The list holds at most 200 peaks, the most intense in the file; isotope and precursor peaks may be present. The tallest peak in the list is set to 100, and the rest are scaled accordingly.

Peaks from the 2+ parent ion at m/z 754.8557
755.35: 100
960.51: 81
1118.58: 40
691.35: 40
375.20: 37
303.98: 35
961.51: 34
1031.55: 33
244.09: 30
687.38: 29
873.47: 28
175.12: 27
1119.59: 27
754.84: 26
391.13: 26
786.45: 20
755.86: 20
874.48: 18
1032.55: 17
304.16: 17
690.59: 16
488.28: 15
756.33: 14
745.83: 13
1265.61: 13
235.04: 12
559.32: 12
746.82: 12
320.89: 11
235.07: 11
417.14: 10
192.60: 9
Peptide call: DQM[+15.9949]SASSVQALAER (very high, 99%)
Error: +2.1 ppm
Explained intensity: 62%
Bonds covered: 12 of 13
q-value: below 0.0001
Protein: STX6 protein (STX6, A2VE18)
Neutral mass: 1507.697 Da
Order taken from the database: D1-Q2
Peak identities:
175.12  y1
235.07  internal M[+15.9949]S
244.09  b2
304.16  y2
375.20  y3
391.13  b3
488.28  y4
559.32  y5
687.38  y6
786.45  y7
873.47  y8
874.48  y8 iso1
960.51  y9
961.51  y9 iso1
1031.55  y10
1032.55  y10 iso1
1118.58  y11
1119.59  y11 iso1
1265.61  y12

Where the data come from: Species sampled: Bos taurus. The sample: material: hypothalamic arcuate nucleus. Peptides were produced with trypsin as the protease. Fragmentation was carried out by HCD, with Q Exactive HF as the instrument.